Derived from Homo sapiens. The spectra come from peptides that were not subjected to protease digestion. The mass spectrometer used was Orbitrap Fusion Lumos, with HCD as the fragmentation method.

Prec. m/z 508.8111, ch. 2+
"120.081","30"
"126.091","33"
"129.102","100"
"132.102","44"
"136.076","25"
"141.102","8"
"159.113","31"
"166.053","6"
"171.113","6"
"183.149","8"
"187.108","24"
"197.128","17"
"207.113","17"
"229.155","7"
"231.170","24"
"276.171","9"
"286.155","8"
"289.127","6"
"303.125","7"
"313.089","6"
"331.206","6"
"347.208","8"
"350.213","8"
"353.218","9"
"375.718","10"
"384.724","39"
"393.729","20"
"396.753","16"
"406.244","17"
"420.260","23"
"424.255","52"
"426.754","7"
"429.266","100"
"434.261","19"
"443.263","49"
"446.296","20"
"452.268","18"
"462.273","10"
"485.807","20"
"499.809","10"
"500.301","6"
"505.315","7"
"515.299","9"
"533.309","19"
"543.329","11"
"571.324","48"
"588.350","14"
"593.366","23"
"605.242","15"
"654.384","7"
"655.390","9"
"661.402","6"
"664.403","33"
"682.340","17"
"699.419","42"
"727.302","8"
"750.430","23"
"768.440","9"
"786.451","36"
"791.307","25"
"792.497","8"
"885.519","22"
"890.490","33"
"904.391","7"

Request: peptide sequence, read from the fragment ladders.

Neutral precursor mass: 1015.608 Da, from m/z 508.8111 at charge 2+.

y series | from C-terminus | start H2O + H+ (19.018):
y1 132.102: +113.084 = L/I
y2 231.170: +99.068 = V
y4 446.296: +215.126 = a mass that would fit K + S
y5 593.366: +147.070 = F
y6 664.403: +71.037 = A
y7 792.497: +128.094 = K
From: last y ion; to: whole peptide (MH+); difference: 224.12 = residues not identified by this step

b-ion ladder, read starting at the N-terminus, from a single proton (1.007):
b? 353.218: +352.211 = residues not identified by this step
b? 424.255: +71.037 = A
b? 571.324: +147.069 = F
b? 699.419: +128.095 = K
b? 786.451: +87.032 = S
b? 885.519: +99.068 = V
Difference between MH+ less water and the last b ion: 113.09 = L/I

Reading, N- to C-terminus: <224.12>KAFKSVL (unresolved stretches are given as masses). L = Leu or Ile.

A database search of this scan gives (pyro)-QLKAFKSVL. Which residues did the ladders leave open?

224.12: (pyro)-QL, 224.116 by calculation
The peptide's calculated mass is 1015.607 Da.

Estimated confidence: 99%
Fragment ions:
* 120.081 = imm F
* 132.102 = y_1
* 159.113 = internal SV-CO
* 187.108 = internal SV
* 197.128 = a_2
* 207.113 = b_2-H2O
* 231.170 = y_2
* 276.171 = internal FK
* 347.208 = internal KAF
* 350.213 = b_6++
* 353.218 = b_3
* 384.724 = b_7-H2O++
* 393.729 = b_7++
* 396.753 = y_7++
* 406.244 = b_4-H2O
* 424.255 = b_4
* 434.261 = b_8-H2O++
* 443.263 = b_8++
* 446.296 = y_4
* 462.273 = internal FKSV
* 499.809 = parent-H2O++
* 500.301 = parent-NH3++
* 543.329 = a_5
* 571.324 = b_5
* 593.366 = y_5
* 664.403 = y_6
* 699.419 = b_6
* 768.440 = b_7-H2O
* 786.451 = b_7
* 792.497 = y_7
* 885.519 = b_8